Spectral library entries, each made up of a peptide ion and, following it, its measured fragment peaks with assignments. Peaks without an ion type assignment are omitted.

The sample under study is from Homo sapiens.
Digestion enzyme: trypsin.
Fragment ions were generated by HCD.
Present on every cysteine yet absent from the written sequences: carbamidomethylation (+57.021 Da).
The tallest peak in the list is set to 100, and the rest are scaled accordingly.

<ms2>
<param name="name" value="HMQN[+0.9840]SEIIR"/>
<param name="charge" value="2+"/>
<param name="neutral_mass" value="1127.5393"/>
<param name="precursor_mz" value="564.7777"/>
<mzs>110.072 175.119 269.108 379.160 617.368 732.393 843.428 860.457 991.500</mzs>
<intensities>100 68 87 16 79 40 24 43 48</intensities>
<ann>"Imm-H" "y1" "b2" "b3-H2O" "y5" "y6" "y7-NH3" "y7" "y8"</ann>
</ms2>
Match confidence: 99%

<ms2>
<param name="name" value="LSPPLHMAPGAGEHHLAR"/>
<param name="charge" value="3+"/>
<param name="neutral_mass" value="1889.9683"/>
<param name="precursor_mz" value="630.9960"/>
<mzs>110.072 173.128 175.118 201.123 226.118 251.150 269.106 317.183 359.240 445.255 496.297 522.771 531.938 550.280 558.289 564.291 593.301 633.355 647.331 692.334 692.837 797.399 819.424 845.930 1044.526 1115.557 1246.604</mzs>
<intensities>25 10 15 9 4 4 4 10 5 8 19 19 5 4 20 100 4 11 9 8 9 9 4 22 15 4 4</intensities>
<ann>"Imm-H" "a2" "y1" "b2" "APG internal" "LH internal" "HM internal" "y5^2" "y3" "PPLH internal" "y4" "y10^2" "y15^3" "PLHMA internal" "y11^2" "y16^3" "y17^3" "y5" "PPLHMA internal" "y13^2" "y13^2+i" "y15^2" "y7" "y16^2" "y10" "y11" "y12"</ann>
</ms2>
Match confidence: 99%

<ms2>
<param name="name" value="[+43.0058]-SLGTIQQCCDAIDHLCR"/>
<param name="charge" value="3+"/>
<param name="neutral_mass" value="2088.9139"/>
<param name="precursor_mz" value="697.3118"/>
<mzs>110.072 133.043 175.119 226.119 242.150 244.129 254.150 257.124 272.160 301.151 335.150 384.189 402.199 448.236 585.294 700.320 779.814 813.412 884.441 999.463 1159.505 1319.529</mzs>
<intensities>27 30 36 87 31 33 46 24 28 50 52 57 37 41 94 100 28 36 50 34 31 42</intensities>
<ann>"Imm-H" "Imm-C(cam)" "y1" "b2-H2O" "IQ internal" "b2" "LGT-H2O internal" "QQ internal" "LGT internal" "b3" "y2" "b4-H2O" "b4" "y3" "y4" "y5" "y12-NH3^2" "y6" "y7" "y8" "y9" "y10"</ann>
</ms2>
Match confidence: 99%

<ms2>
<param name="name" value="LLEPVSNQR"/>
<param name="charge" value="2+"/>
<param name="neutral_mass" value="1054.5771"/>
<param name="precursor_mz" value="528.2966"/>
<mzs>159.112 169.133 175.118 187.107 197.129 199.180 215.138 227.175 243.133 286.150 302.163 303.176 328.222 338.206 341.685 350.689 356.217 400.193 417.219 487.225 504.251 603.319 682.362 683.347 700.372 811.403 829.414 942.496</mzs>
<intensities>1 11 6 1 5 100 4 70 8 2 3 5 2 1 1 34 8 2 6 3 30 10 1 3 73 4 21 2</intensities>
<ann>"VS-CO internal" "PV-CO internal" "y1" "VS internal" "PV internal" "a2" "LE-CO internal" "b2" "LE internal" "y2-NH3" "y5^2" "y2" "a3" "b3-H2O" "y6-H2O^2" "y6^2" "b3" "y3-NH3" "y3" "y4-NH3" "y4" "y5" "y6-H2O" "y6-NH3" "y6" "y7-H2O" "y7" "y8"</ann>
</ms2>
Match confidence: 99%